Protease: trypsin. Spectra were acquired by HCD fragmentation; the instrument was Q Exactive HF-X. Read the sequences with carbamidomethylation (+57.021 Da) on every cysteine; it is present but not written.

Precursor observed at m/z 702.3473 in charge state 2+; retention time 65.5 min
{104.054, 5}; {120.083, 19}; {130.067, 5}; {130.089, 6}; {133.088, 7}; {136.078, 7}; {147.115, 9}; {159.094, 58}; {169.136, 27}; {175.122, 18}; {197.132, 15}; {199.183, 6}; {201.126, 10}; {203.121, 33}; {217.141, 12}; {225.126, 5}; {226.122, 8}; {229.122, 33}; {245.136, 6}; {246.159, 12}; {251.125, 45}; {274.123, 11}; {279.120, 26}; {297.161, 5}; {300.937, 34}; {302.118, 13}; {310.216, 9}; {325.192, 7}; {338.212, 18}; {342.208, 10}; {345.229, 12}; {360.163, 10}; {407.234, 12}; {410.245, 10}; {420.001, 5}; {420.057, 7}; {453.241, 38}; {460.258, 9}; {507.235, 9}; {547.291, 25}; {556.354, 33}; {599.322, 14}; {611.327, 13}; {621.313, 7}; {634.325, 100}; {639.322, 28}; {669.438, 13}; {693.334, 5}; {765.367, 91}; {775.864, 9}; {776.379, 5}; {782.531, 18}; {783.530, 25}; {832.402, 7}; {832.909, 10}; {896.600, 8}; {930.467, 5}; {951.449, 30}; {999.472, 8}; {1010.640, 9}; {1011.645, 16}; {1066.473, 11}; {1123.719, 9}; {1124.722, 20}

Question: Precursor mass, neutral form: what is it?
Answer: It is 1402.680 Da, since (m/z − 1.00728) × 2 gives that value.

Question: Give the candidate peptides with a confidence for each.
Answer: (pyro)-QLLDWMSSDVAR
Match confidence: 99%
Alternatives: none in contention

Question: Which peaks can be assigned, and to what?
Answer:
- 634.325: y6
- 765.367: y7
- 159.094: imm W
- 453.241: b4
- 229.122: LD internal
- 951.449: y8
- 639.322: b5
- 547.291: y5
- 338.212: b3
- 175.122: y1
- 197.132: a2
- 302.118: DW internal
- 611.327: a5
- 246.159: y2
- 345.229: y3
- 1066.473: y9
- 274.123: DW-CO internal
- 201.126: LD-CO internal
- 342.208: LLD internal
- 310.216: a3
- 460.258: y4
- 621.313: b5-H2O
- 104.054: imm M
- 225.126: b2
- 693.334: p-H2O++
Likely interfering peptide: FMLDIILPQAIK (2+), giving y1 147.115, b2 279.120, b4 507.235, y5 556.354, y6 669.438, y9 1010.640, y10 1123.719